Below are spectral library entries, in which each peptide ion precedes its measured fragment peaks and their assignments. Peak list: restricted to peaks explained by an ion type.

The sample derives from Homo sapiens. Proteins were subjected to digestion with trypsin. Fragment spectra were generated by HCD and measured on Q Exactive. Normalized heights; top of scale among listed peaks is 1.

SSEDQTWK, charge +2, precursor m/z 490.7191
```text
101.071 0.197 "imm Q"
102.055 0.705 "imm E"
129.102 1.000 "y1-H2O+"
130.086 0.738 "y1-NH3+"
147.076 0.926 "a2+"
147.113 0.876 "y1+"
157.060 0.148 "b2-H2O+"
175.071 0.521 "b2+"
217.081 0.173 "int SE"
316.166 0.152 "y2-NH3+"
333.192 0.613 "y2+"
434.242 0.170 "y3+"
545.274 0.220 "y4-NH3+"
677.323 0.967 "y5+"
788.351 0.218 "y6-H2O+"
806.370 0.876 "y6+"
```
Probability: 99%

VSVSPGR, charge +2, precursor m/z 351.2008
```text
112.087 0.028 "imm R-NH3"
155.081 0.027 "int PG"
157.097 0.069 "int SP-CO"
158.092 0.079 "y1-NH3+"
159.113 0.602 "a2+"
169.097 0.066 "b2-H2O+"
175.119 0.256 "y1+"
185.092 0.030 "int SP"
187.108 0.312 "b2+"
232.140 0.030 "y2+"
268.164 0.039 "b3-H2O+"
312.167 0.356 "y3-NH3+"
329.193 0.417 "y3+"
398.212 0.019 "y4-H2O+"
399.198 0.098 "y4-NH3+"
416.225 0.605 "y4+"
497.285 0.055 "y5-H2O+"
515.294 0.686 "y5+"
584.313 0.096 "y6-H2O+"
602.326 1.000 "y6+"
```
Probability: 99%

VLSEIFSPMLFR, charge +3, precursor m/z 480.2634
```text
102.055 0.052 "imm E"
104.053 0.057 "imm M"
120.081 1.000 "imm F"
158.092 0.068 "y1-NH3+"
175.119 0.334 "y1+"
183.113 0.057 "int LS-H2O"
185.165 0.427 "a2+"
189.087 0.161 "int SE-CO"
199.071 0.047 "int SE-H2O"
201.105 0.174 "int PM-CO"
201.123 0.051 "int LS"
213.160 0.192 "b2+"
215.138 0.043 "int EI-CO"
217.081 0.317 "int SE"
217.136 0.039 "int ML-CO"
229.100 0.203 "int PM"
233.165 0.095 "int IF-CO"
235.107 0.057 "int FS"
243.133 0.018 "int EI"
245.132 0.033 "int ML"
261.160 0.081 "int IF"
282.179 0.053 "b3-H2O+"
300.191 0.060 "b3+"
305.160 0.130 "y2-NH3+"
312.155 0.177 "int LSE-H2O"
316.129 0.022 "int SPM"
322.187 0.161 "y2+"
330.165 0.258 "int LSE"
332.186 0.258 "y5++"
342.185 0.111 "int PML"
411.224 0.113 "b4-H2O+"
418.244 0.065 "y3-NH3+"
429.235 0.157 "b4+"
435.271 0.431 "y3+"
443.250 0.051 "int LSEI"
514.323 0.052 "a5+"
542.319 0.023 "b5+"
566.311 0.538 "y4+"
646.339 0.065 "y5-NH3+"
663.364 0.784 "y5+"
750.395 0.309 "y6+"
879.451 0.089 "y7-H2O+"
897.465 0.187 "y7+"
1010.539 0.046 "y8+"
```
Probability: 99%